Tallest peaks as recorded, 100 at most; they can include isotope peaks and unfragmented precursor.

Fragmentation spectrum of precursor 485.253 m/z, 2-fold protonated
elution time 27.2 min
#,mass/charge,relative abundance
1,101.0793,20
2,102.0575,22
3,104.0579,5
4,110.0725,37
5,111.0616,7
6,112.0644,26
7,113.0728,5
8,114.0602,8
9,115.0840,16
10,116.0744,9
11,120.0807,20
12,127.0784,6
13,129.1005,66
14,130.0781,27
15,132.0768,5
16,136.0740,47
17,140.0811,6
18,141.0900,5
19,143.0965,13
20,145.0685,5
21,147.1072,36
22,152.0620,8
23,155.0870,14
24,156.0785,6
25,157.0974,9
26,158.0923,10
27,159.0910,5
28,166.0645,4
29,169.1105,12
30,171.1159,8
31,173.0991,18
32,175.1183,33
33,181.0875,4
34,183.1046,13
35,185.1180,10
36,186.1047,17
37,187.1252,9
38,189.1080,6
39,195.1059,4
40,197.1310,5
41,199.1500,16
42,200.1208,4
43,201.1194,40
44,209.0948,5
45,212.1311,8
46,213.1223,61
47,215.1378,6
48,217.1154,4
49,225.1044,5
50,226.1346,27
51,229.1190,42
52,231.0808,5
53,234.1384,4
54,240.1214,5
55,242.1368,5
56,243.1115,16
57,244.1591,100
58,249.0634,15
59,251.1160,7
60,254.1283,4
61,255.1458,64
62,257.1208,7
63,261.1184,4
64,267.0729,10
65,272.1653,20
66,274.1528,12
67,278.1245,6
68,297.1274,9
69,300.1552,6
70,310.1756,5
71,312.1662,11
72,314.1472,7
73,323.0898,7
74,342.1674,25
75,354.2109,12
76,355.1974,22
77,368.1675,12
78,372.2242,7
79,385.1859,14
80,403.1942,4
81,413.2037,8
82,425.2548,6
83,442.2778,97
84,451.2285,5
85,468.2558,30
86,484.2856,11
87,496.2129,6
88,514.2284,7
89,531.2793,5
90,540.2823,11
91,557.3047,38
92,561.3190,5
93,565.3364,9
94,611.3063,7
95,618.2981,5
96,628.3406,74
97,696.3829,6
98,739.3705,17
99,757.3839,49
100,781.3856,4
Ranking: {"[Acetyl]-AVEAANQPK": "95%"}
Mods: acetylation on the N-terminus
Chemical formula: C41H68N12O15
Calculated mass: 968.4927 Da
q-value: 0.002
Organism: Solanum tuberosum
Measured neutral mass: 968.491 Da
Order not shown by the fragments: A1-V2, A5-N6, Q7-K9
Fragment assignments:
* 129.1005 = y1-H2O+
* 213.1223 = b2+
* 342.1674 = b3+
* 354.2109 = y3-H2O+
* 355.1974 = y3-NH3+
* 372.2242 = y3+
* 413.2037 = b4+
* 468.2558 = y4-H2O+
* 540.2823 = y5-NH3+
* 557.3047 = y5+
* 628.3406 = y6+
* 739.3705 = y7-H2O+
* 757.3839 = y7+

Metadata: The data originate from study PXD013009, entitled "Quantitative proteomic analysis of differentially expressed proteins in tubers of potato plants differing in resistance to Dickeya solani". Species sampled: Solanum tuberosum. The sample: material: tuber tissue. Digestion: trypsin. Instrument | Q Exactive.